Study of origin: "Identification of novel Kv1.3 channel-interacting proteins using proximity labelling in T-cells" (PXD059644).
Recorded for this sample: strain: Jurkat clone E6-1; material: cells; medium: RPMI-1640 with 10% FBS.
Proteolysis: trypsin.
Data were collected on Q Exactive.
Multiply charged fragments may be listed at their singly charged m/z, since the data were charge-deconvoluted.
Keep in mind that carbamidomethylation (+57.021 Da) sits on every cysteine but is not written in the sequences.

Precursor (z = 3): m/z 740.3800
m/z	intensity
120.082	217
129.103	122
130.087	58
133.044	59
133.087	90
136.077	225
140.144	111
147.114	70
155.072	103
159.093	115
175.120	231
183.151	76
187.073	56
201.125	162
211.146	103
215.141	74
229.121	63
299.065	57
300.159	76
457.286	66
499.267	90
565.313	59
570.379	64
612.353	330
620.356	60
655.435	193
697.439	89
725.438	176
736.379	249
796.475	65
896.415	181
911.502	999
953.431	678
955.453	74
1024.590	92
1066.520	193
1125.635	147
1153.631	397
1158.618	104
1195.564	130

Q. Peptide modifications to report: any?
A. No modification to report.

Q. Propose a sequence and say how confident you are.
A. RDNLLIADIELGCGNFGSVR
Posterior probability: 99%

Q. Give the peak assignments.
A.
Imm-F	120.082
Imm-C(cam)	133.044
y1	175.120
int(AD)	187.073
int(DI-CO)	201.125
int(DI)	229.121
int(IAD)	300.159
b4	499.267
y5	565.313
b5	612.353
a6	697.439
b6	725.438
y7	736.379
b7	796.475
y8	896.415
b8	911.502
y9	953.431
b9	1024.590
y10	1066.520
a10	1125.635
b10	1153.631
y11	1195.564

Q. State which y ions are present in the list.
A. y1, y5, y7, y8, y9, y10 and y11.

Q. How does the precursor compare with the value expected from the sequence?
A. Theoretical m/z 740.3794; mass error +0.8 ppm.